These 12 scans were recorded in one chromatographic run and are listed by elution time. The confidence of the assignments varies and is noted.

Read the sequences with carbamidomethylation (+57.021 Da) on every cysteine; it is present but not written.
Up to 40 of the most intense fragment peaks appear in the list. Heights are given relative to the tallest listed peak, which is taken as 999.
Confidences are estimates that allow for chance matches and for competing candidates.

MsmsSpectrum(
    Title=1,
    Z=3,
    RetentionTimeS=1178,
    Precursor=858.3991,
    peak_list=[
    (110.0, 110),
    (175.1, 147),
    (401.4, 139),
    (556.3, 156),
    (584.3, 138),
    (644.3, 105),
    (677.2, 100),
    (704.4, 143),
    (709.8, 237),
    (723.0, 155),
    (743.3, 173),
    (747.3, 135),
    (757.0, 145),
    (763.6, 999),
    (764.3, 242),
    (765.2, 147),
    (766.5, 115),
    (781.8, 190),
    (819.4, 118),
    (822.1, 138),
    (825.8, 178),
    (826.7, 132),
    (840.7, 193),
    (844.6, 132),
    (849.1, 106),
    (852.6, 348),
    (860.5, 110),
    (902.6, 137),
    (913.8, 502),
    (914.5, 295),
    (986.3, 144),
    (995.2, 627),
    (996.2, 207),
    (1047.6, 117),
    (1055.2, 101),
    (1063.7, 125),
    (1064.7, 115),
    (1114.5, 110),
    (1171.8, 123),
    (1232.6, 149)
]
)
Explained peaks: y(1) 175.1, y(6) 644.3, y(12) 1232.6, y(14)^2 763.6, y(17)^2 913.8, y(18)^2 995.2, y(19)^2 1063.7, y(20)^2 1114.5, y(20)^3 743.3, y(21)^2 1171.8, y(21)^3 781.8, b(5) 584.3, b(6) 747.3, b(9) 1047.6, b(13)^2 757.0, b(8)-18 914.5, y(5)-17 or a(5) 556.3, immonium H 110.0
Putative peptide: TEDTHYGQDHRGDTNNSALITAR with an M+1 precursor
Est. probability: 0.90
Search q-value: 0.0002
From protein: non-specific serine/threonine protein kinase (TGME49_289050, S8EWT9)
Position in protein: 2299-2321

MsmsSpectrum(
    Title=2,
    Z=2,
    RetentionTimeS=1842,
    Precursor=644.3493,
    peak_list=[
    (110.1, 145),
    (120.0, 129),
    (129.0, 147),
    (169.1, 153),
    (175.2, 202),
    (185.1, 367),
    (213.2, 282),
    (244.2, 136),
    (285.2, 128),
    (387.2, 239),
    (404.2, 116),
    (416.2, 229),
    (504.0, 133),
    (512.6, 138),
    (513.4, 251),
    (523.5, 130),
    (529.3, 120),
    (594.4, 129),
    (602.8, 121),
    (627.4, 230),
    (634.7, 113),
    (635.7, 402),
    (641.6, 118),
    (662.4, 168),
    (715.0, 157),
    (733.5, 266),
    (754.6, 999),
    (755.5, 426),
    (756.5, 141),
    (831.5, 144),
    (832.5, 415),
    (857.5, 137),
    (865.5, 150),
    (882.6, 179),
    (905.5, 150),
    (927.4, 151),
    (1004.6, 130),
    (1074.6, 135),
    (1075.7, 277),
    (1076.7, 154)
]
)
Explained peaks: y(1) 175.2, y(6) 662.4, y(7) 733.5, y(8) 832.5, y(11) 1075.7, b(2) 213.2, a(2) 185.1, parent-18^2 635.7, y(11) M+1 1076.7
Putative peptide: LVSGVVATQ[+0.9840]GEAR
Est. probability: 0.55
Other possibilities: RSLVNATNWAR (0.05); other (0.40)
The fragments do not clearly separate these candidates.

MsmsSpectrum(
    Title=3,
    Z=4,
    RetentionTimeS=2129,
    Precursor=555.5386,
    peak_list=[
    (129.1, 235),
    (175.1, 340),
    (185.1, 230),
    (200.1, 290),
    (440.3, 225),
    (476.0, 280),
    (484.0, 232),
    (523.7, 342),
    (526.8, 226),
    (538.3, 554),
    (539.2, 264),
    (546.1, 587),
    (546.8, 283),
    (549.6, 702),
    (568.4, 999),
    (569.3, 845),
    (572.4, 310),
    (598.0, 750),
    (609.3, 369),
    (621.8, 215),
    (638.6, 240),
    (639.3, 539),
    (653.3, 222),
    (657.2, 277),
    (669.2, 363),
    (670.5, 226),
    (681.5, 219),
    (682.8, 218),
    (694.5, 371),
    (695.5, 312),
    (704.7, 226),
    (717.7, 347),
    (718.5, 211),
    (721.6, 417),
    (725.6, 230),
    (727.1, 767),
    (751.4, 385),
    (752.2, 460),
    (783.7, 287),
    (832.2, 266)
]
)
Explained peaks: y(1) 175.1, y(5) 568.4, y(6) 681.5, y(11)^2 669.2, y(12)^2 727.1, y(13)^2 783.7, y(14)^2 832.2, y(15)^3 598.0, b(6) 653.3, b(5)-18 538.3, a(2) 200.1, b(5)-18 M+1 539.2
Putative peptide: QVISQPLDNEM[+15.9949]EHIPPAKR with an M+1 precursor
Est. probability: 0.90
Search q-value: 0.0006
From protein: Succinate dehydrogenase [ubiquinone] flavoprotein subunit, mitochondrial (TGME49_215590, A0A125YI83)
Position in protein: 649-667

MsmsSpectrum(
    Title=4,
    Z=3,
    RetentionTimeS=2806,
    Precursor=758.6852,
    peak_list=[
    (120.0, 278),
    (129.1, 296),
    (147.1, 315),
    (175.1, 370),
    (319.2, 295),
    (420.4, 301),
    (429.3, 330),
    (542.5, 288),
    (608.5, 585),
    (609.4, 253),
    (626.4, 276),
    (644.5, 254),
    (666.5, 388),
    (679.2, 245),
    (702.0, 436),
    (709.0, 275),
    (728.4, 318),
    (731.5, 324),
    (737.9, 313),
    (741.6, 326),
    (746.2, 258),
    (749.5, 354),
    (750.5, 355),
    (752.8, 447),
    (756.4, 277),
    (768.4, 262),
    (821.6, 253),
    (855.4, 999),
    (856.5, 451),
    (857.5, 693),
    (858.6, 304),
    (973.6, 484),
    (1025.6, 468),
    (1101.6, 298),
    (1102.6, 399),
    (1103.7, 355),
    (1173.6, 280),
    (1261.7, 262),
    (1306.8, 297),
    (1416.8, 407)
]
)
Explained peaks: y(1) 175.1, y(3) 319.2, y(6) 608.5, y(7) 768.4, y(8) 855.4, y(10) 1025.6, y(13) 1416.8, y(13)^2 709.0, b(6) 756.4, b(7) 857.5, b(7)^2 429.3, b(9) 1101.6, b(9)-18^2 542.5, b(11)-18^2 644.5, a(1) 129.1, parent-18^3 752.8, immonium F 120.0, y(6) M+1 609.4, y(8) M+1 856.5, b(7) M+1 858.6
Putative peptide: RQQSQQTPFFGISCSSDGSR with an M+1 precursor
Est. probability: 0.90
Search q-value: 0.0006
From protein: Centrosomal protein of 44 kDa (TGME49_313790, S8G2T0)
Position in protein: 769-788

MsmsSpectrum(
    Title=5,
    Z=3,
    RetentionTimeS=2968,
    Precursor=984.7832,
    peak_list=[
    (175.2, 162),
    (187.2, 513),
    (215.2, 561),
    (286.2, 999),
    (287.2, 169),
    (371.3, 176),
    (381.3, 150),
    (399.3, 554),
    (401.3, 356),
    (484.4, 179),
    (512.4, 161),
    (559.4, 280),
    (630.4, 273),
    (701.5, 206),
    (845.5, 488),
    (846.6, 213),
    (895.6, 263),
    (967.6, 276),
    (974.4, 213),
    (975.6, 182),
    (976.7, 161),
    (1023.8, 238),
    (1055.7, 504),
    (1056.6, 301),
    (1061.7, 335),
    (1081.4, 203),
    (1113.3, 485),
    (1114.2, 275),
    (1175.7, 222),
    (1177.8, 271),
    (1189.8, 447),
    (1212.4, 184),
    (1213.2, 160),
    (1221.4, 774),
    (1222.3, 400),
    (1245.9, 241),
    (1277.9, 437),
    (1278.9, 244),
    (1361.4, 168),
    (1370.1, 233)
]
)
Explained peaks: y(1) 175.2, y(3) 401.3, y(5) 559.4, y(6) 630.4, y(7) 701.5, y(9) 845.5, y(10) 974.4, y(11) 1061.7, y(12) 1175.7, y(20)^2 1055.7, y(21)^2 1113.3, y(22)^2 1177.8, y(23)^2 1221.4, y(24)^2 1277.9, y(26)^2 1370.1, b(2) 215.2, b(3) 286.2, b(4) 399.3, b(5) 512.4, y(4)-18 484.4, y(18)-18^2 967.6, b(4)-18 381.3, a(2) 187.2, a(4) 371.3, y(9) M+1 846.6
Putative peptide: TLALLSEN[+0.9840]GTEKEM[+15.9949]DQNSEGSAAGTPER
Est. probability: 0.80
Other possibilities: TLALLSENGTEKEM[+15.9949]DQ[+0.9840]NSEGSAAGTPER (0.05); other (0.15)
The site of the modification is ambiguous.
From protein: Uncharacterized protein (TGME49_278720, S8G199)
Position in protein: 409-436

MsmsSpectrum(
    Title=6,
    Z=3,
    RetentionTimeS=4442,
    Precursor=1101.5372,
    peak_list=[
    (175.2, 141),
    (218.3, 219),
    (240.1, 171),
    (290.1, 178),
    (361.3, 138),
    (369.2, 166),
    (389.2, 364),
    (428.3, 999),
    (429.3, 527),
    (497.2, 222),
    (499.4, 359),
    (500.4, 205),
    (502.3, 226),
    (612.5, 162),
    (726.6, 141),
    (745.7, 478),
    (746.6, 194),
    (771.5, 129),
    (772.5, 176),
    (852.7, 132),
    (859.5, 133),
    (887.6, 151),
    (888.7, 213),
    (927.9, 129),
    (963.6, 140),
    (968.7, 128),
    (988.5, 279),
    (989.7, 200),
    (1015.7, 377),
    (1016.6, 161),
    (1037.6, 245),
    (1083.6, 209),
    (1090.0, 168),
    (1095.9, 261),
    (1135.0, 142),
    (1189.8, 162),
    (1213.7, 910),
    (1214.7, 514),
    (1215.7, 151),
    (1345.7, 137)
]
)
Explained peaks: y(1) 175.2, y(7) 771.5, y(9) 1015.7, y(11) 1213.7, y(17)^2 963.6, b(12)^2 745.7, b(2)-17 240.1, b(3)-17 369.2, b(4)-17 497.2, b(19)-18^2 1135.0, a(9) 1083.6, y(9) M+1 1016.6, y(11) M+1 1214.7
Putative peptide: QQEQVEQLQQHIQQSQQPTPFSFGAAYR with an M+1 precursor
Est. probability: 0.65
Other possibilities: QQEQVEQLQ[+0.9840]QHIQQSQQPTPFSFGAAYR (0.05); other (0.30)
Deamidation and a 13C precursor both add about 1 Da.

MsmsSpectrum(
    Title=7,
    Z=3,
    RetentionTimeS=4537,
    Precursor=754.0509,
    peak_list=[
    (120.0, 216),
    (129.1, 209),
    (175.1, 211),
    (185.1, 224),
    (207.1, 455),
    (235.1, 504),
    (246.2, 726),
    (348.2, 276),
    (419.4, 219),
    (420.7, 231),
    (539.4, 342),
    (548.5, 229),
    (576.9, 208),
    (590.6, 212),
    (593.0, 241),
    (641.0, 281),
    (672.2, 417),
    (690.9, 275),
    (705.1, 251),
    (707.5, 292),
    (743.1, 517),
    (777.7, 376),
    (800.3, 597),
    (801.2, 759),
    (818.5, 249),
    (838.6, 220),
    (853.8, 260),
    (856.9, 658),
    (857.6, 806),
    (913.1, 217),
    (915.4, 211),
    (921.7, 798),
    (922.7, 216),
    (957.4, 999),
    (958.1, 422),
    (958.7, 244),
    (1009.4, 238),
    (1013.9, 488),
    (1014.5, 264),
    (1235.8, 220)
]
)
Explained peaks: y(1) 175.1, y(2) 246.2, y(11)^2 590.6, y(12)^2 672.2, y(14)^2 743.1, y(16)^2 856.9, y(17)^2 921.7, y(18)^2 957.4, y(19)^2 1013.9, b(2) 235.1, b(3) 348.2, b(4) 419.4, b(5) 548.5, a(2) 207.1, y(13)^2 or b(13)-18^2 707.5, y(15)^2 or b(15)^2 800.3, immonium F 120.0
Putative peptide: SFLAEIDAAYRPPAPTAQN[+0.9840]AR
Est. probability: 0.95
Precursor error: +1.1 ppm
From protein: NADH:ubiquinone reductase (non-electrogenic) (TGME49_288830, S8EWS1)
Position in protein: 537-557

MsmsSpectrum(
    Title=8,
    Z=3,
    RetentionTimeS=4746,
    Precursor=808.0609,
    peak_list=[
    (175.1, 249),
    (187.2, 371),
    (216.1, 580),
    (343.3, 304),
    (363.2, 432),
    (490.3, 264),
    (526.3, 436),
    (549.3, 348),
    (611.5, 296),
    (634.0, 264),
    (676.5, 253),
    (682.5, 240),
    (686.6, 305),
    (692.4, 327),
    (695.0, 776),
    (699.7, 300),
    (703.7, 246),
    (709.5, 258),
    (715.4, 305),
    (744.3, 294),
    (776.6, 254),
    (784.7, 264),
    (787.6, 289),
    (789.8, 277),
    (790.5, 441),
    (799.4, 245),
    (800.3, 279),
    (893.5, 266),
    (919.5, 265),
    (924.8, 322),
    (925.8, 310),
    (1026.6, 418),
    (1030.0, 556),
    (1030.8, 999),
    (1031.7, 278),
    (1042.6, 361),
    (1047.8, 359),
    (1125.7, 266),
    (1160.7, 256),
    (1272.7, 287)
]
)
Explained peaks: y(9) 1047.8, y(17)^2 924.8, b(2) 216.1, y(3) or b(3) 363.2, y(19)^2 or b(19)^2 1030.0
Putative peptide: SQM[+15.9949]PLSLDLSQSASFLAEHSEK with an M+1 precursor
Est. probability: 0.35
Other possibilities: other (0.65)

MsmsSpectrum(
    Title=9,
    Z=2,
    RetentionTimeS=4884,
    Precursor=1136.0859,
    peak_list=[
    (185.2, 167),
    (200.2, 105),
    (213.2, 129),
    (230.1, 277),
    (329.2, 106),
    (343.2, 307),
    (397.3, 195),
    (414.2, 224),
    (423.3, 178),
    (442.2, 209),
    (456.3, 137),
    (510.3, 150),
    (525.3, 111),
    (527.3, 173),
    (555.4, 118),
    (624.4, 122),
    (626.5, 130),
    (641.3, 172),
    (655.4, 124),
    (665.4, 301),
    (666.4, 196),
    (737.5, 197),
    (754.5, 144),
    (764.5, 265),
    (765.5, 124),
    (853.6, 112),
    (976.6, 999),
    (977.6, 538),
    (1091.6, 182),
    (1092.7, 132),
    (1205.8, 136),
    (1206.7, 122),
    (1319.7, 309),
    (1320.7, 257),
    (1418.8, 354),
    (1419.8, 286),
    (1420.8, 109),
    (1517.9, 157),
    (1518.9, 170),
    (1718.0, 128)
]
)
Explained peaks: y(3) 423.3, y(5) 665.4, y(6) 764.5, y(8) 976.6, y(9) 1091.6, y(10) 1205.8, y(11) 1319.7, y(12) 1418.8, y(13) 1517.9, b(2) 213.2, b(4) 442.2, b(5) 555.4, b(6) 626.5, b(7) 754.5, b(8) 853.6, b(7)-17 737.5, a(2) 185.2, a(4) 414.2, a(5) 527.3, y(6) M+1 765.5, y(8) M+1 977.6, y(9) M+1 1092.7, y(10) M+1 1206.7, y(11) M+1 1320.7, y(12) M+1 1419.8, y(13) M+1 1518.9
Putative peptide: LVNN[+0.9840]IAQVVNNDPDVNQYLK
Est. probability: 0.60
Other possibilities: LVN[+0.9840]NIAQVVNNDPDVNQYLK (0.40)
The site of the modification is ambiguous.
From protein: Alpha-1,4 glucan phosphorylase (TGME49_310670, S8EYF4)
Position in protein: 674-693

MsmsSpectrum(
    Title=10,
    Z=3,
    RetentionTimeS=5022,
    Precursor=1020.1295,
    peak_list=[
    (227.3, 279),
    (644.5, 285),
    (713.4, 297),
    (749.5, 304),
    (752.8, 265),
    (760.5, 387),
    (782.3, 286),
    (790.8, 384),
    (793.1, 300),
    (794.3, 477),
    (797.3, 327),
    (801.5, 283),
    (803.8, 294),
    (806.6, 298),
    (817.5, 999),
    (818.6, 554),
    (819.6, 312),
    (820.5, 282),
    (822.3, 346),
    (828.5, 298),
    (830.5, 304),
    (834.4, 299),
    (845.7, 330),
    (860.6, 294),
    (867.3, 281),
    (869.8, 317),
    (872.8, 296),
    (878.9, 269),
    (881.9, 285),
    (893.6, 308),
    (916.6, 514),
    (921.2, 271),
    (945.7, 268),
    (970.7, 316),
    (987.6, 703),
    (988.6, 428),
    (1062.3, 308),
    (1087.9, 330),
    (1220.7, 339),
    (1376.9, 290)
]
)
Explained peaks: y(7) 760.5, y(8) 817.5, y(9) 916.6, y(10) 987.6, b(7) 644.5, b(17)^2 893.6, b(8)-18 713.4, b(27)-18^2 1376.9, y(8) M+1 818.6, y(10) M+1 988.6
Putative peptide: SGDAAELSACCVDYTGQWVAVGGADQTLR with an M+1 precursor
Est. probability: 0.60
Other possibilities: other (0.40)

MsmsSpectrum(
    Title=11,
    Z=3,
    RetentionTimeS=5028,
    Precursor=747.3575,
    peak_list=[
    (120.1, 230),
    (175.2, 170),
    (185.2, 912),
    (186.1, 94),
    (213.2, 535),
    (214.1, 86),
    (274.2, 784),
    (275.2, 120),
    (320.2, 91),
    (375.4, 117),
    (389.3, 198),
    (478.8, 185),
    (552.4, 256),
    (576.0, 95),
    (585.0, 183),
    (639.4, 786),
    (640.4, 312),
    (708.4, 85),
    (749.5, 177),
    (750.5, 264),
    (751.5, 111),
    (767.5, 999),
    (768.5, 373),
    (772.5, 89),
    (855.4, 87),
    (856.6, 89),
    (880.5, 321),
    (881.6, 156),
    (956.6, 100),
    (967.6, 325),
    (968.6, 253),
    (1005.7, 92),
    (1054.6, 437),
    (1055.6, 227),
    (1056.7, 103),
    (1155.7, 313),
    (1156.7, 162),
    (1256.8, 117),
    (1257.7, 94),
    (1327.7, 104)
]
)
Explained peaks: y(1) 175.2, y(2) 274.2, y(3) 389.3, y(4) 552.4, y(5) 639.4, y(5)^2 320.2, y(6) 767.5, y(7) 880.5, y(8) 967.6, y(9) 1054.6, y(10) 1155.7, y(11) 1256.8, y(12) 1327.7, b(2) 213.2, y(6)-17 750.5, y(14)-18^2 772.5, y(18)-18^2 1005.7, b(11)-18^2 585.0, a(2) 185.2, a(9) 956.6, b(7)-17 or y(6)-18 749.5, immonium F 120.1, y(5) M+1 640.4, y(6)-17 M+1 751.5, y(6) M+1 768.5, y(7) M+1 881.6, y(8) M+1 968.6, y(9) M+1 1055.6, y(10) M+1 1156.7, y(11) M+1 1257.7
Putative peptide: LVFN[+0.9840]GFSM[+15.9949]ATTSSLQSYDVR
Est. probability: 0.85
Other possibilities: other (0.15)
Precursor error: +1.8 ppm
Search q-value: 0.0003
From protein: Ubiquitin-like domain-containing protein (TGME49_278780, S8ESJ2)
Position in protein: 197-216

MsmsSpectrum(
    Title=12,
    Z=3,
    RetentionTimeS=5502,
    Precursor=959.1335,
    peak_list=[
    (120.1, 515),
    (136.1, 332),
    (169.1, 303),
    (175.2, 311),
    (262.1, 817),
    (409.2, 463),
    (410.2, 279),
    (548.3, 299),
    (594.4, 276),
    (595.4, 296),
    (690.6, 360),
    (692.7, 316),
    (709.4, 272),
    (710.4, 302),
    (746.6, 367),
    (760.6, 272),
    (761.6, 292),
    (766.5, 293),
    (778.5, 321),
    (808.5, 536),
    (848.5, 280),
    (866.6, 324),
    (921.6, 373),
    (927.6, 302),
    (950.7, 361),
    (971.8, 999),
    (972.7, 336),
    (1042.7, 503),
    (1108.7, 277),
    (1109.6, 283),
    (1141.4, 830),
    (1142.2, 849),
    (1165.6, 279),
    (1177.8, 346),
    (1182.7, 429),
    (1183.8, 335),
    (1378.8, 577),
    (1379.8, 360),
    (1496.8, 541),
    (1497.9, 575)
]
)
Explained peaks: y(1) 175.2, y(5) 594.4, y(6) 709.4, y(7) 808.5, y(8) 921.6, y(10) 1182.7, y(12) 1378.8, y(13)^2 746.6, y(17)^2 971.8, b(12)^2 692.7, b(13) 1496.8, b(20)^2 1141.4, y(10)-17 1165.6, immonium F 120.1, immonium Y 136.1, y(10) M+1 1183.8, y(12) M+1 1379.8, b(13) M+1 1497.9
Putative peptide: TQDLDFGRTDYALPVCTLVDYAGQR with an M+1 precursor
Est. probability: 0.90
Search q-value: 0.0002
From protein: Clu domain-containing protein (TGME49_240380, S8F7I2)
Position in protein: 3480-3504

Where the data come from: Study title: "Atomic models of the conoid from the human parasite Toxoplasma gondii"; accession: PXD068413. The sample was sourced from Toxoplasma gondii. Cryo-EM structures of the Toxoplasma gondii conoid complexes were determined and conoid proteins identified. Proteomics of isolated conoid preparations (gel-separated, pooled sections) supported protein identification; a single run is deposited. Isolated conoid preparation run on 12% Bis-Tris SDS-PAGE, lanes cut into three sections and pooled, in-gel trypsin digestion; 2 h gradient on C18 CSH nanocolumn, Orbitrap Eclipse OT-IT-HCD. Enzymatic digestion was performed using trypsin. The spectra were recorded on Orbitrap Eclipse. Fragment m/z values are accurate only to about 0.5.